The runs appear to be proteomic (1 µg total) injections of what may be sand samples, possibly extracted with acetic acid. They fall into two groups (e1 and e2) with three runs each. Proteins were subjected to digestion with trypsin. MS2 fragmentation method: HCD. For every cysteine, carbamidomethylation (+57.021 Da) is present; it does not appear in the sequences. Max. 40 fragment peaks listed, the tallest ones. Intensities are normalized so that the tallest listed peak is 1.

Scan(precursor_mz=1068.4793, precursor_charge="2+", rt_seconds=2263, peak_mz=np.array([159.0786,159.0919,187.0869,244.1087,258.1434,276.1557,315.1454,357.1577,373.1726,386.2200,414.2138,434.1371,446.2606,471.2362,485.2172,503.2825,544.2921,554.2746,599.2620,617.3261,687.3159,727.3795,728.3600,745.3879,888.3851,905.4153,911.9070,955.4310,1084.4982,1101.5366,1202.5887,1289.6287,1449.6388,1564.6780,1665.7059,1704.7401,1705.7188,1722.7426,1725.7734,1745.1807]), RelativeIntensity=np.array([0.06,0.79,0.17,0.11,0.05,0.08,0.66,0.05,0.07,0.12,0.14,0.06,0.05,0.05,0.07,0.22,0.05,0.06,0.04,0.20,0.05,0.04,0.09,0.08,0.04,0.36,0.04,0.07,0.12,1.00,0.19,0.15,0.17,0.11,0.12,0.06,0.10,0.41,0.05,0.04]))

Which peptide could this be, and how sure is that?
AGWVGTDCSTPVCQNGGIEK (0.99)

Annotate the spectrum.
1101.54 y10; 159.09 immonium W; 315.15 b3; 1722.74 y16; 905.42 y8; 503.28 y5; 617.33 y6; 1202.59 y11; 1449.64 y13; 1289.63 y12; 414.21 b4; 386.22 a4; 1665.71 y15; 1084.50 y10-NH3; 244.11 int. GW; 1564.68 y14; 1705.72 y16-NH3; 728.36 y7-NH3; 745.39 y7; 276.16 y2; 373.17 int. VGTD; 485.22 int. PVCQ; 1704.74 y16-H2O; 554.27 b6-H2O; 434.14 int. GTDC; 471.24 b5; 687.32 b7; 446.26 y4; 258.14 y2-H2O; 357.16 int. PVC; 888.39 y8-NH3; 727.38 y7-H2O; 599.26 int. PVCQN

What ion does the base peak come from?
Peak at m/z 1101.5366, assigned y10: the last 10 residues (PVCQNGGIEK), charge 1+.

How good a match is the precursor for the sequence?
We calculate m/z 1068.4779, so the error is +1.3 ppm.

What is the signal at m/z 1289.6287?
Ion y12 is the peak at m/z 1289.6287: the last 12 residues (STPVCQNGGIEK), charge 1+.

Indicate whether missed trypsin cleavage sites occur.
None were missed.